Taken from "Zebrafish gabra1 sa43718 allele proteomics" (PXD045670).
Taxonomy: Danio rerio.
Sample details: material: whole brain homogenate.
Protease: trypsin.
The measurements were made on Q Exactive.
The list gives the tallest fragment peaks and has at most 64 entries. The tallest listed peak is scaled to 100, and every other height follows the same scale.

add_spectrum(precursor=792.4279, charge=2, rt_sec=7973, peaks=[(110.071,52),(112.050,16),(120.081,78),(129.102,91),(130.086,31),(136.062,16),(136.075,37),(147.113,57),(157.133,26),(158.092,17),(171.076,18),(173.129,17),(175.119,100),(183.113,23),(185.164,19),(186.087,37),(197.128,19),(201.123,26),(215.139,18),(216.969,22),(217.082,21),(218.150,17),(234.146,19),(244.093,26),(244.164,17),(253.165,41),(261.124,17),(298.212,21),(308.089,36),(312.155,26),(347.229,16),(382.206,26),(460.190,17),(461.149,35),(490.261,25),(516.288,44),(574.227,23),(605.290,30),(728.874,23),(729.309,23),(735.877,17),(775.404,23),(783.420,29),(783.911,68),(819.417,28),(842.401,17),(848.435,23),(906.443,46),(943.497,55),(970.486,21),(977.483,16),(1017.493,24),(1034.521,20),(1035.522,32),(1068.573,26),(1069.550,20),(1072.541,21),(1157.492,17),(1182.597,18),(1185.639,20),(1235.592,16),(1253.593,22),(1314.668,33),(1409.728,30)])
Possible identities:
  IRELEGQLENLNR (0.99)
PTMs: none
Mass error: -0.9 ppm
Protein match: Nucleoprotein TPR (tprb, Q5RI09)
Protein positions: 1494-1506
Measured neutral mass: 1582.841 Da
Order not shown by the fragments: G6-E9, L11-N12
Matched peaks:
y1-NH3: 158.092
y1: 175.119
b2-NH3: 253.165
b3-NH3: 382.206
y4: 516.288
y12²⁺: 735.877
p-H2O²⁺: 783.420
p-NH3²⁺: 783.911
y8: 943.497
b9: 1068.573
y9: 1072.541
b10: 1182.597
y10: 1185.639
y11: 1314.668
b12: 1409.728